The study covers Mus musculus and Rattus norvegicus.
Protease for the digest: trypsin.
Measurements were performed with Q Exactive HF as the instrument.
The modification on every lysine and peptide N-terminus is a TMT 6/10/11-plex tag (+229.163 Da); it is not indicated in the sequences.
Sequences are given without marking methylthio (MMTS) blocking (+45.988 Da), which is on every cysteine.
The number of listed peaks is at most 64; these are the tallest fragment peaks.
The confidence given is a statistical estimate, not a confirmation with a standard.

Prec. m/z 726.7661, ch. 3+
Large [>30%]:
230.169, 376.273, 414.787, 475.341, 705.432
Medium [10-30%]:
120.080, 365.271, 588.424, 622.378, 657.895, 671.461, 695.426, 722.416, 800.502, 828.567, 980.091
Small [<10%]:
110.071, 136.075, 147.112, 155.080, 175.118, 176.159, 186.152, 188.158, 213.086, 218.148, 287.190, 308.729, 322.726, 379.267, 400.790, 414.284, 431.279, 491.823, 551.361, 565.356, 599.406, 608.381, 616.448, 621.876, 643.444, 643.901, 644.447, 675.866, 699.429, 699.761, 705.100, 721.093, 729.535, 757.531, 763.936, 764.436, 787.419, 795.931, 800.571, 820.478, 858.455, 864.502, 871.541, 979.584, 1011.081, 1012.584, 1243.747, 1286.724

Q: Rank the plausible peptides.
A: GKLAPGFNAEM[Oxidation]IVK 99%

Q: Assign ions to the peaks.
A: 376.273 [y1] | 475.341 [y2] | 588.424 [y3] | 864.502 [y5] | 675.866 [y10²⁺] | 287.190 [b1] | 644.447 [b2] | 322.726 [b2²⁺] | 757.531 [b3] | 379.267 [b3²⁺] | 828.567 [b4] | 414.787 [b4²⁺] | 491.823 [b6²⁺] | 565.356 [b7²⁺] | 1243.747 [b8] | 622.378 [b8²⁺] | 657.895 [b9²⁺] | 722.416 [b10²⁺] | 795.931 [b11²⁺] | 671.461 [y4-CH4SO] | 800.502 [y5-CH4SO] | 871.541 [y6-CH4SO] | 1286.724 [y10-CH4SO] | 787.419 [b11-NH3²⁺] | 616.448 [a2] | 729.535 [a3] | 800.571 [a4] | 705.432 [p-CH4SO³⁺] | 721.093 [p-NH3³⁺] | 155.080 [internal PG] | 120.080 [imm F] | 230.169 [tag ion]

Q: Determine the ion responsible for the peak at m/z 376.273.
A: The ion y1 accounts for m/z 376.273: the last residue (K), charge 1+.

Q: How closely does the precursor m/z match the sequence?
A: Calculation gives m/z 726.7690, hence an error of -3.9 ppm.

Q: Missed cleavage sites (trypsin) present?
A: Yes, 1; the enzyme did not cut after K2.